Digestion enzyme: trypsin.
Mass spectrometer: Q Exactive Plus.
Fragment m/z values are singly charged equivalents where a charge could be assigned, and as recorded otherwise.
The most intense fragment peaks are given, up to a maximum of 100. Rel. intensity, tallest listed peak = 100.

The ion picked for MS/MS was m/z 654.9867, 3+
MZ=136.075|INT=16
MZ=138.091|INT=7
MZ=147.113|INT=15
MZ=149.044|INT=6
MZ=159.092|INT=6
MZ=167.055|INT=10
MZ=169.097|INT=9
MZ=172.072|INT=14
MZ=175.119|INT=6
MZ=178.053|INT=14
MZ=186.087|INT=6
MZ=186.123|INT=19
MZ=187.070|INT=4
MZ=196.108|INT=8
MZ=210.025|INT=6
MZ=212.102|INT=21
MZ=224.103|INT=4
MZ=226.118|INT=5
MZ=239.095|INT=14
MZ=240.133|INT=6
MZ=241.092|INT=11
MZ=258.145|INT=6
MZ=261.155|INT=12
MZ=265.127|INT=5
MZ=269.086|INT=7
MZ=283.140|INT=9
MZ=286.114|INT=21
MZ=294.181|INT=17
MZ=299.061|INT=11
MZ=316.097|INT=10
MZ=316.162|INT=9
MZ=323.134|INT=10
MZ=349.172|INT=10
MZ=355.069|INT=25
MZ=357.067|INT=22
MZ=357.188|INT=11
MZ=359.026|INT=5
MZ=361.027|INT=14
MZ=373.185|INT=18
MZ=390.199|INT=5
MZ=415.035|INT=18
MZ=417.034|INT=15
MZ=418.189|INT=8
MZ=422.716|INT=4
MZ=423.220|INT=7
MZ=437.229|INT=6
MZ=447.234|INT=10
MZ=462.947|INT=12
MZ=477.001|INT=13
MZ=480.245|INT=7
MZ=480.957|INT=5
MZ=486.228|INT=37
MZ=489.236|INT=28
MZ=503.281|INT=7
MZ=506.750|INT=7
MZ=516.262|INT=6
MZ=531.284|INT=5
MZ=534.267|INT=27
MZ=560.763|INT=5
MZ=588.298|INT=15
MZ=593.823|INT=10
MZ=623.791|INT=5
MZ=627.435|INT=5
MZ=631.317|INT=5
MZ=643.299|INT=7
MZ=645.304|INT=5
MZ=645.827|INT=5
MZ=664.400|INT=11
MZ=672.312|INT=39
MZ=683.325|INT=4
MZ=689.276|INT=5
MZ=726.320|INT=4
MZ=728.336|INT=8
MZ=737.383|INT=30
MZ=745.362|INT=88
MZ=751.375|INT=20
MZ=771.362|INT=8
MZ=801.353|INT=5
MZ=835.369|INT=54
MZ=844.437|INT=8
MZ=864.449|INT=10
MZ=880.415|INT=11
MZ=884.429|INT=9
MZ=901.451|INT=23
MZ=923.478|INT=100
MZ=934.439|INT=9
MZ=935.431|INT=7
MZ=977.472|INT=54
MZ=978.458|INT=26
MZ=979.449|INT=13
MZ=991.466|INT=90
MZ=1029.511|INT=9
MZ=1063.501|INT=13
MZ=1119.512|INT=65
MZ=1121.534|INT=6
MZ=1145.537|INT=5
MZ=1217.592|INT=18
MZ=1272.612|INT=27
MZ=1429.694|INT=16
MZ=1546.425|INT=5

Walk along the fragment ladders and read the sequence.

Precursor m/z 654.9867, charge 3+, neutral mass 1961.938 Da.

Here is the y series, read from the C-terminus and starting from water plus a proton (19.018):
y1 147.113: +128.095 = K
y3 349.172: +202.059 = perhaps A + M, or C + V, or D + S (order unknown)
y4 486.228: +137.056 = H
y5 672.312: +186.084 = W
y6 835.369: +163.057 = Y
y7 934.439: +99.070 = V
y8 991.466: +57.027 = G
y(n) 1119.512: +128.046 = perhaps Q, or A + G (order unknown)
y(n) 1429.694: +310.182 = a gap of unknown composition
Delta mass, final y ion to intact peptide (MH+): 533.25 = a gap of unknown composition

From a start of one proton (1.007), the b ions read from the N-terminal end:
b(n) 172.072: +171.065 = perhaps G + N (order unknown)
b(n) 447.234: +275.162 = perhaps F + K (order unknown)
b(n) 534.267: +87.033 = S
b(n) 631.317: +97.050 = P
b(n) 745.362: +114.045 = N
b(n) 844.437: +99.075 = V
b(n) 901.451: +57.014 = G
b(n) 1029.511: +128.060 = perhaps Q, or A + G (order unknown)

Joining the ladders at b 901.451 and y 991.466: 71.04 = A

Sequence with mass gaps: [171.065 Da][275.162 Da]SPNVGAGVYWH[202.059 Da]K.

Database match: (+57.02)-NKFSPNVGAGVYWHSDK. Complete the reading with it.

(+57.02)-N accounts for the 171.065 gap (calc. 171.064).
KF accounts for the 275.162 gap (calc. 275.163).
SD accounts for the 202.059 gap (calc. 202.059).
Its calculated mass is 1961.938 Da, and the precursor gives 1961.938.

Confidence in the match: high, 85%
Fragment matches:
imm. Y 136.08
y1 147.11
imm. W 159.09
b1 172.07
internal GAG 186.09
internal PN 212.10
b2-NH3 283.14
b5++ 316.16
y3 349.17
b6++ 373.19
y6++ 418.19
b7++ 422.72
b3 447.23
y4 486.23
b10-NH3++ 506.75
b4-H2O 516.26
b4 534.27
b5 631.32
y5 672.31
b6-NH3 728.34
b6 745.36
y6 835.37
b7 844.44
b8-NH3 884.43
b8 901.45
y7 934.44
y8 991.47
b10 1029.51
y10 1119.51
y13 1429.69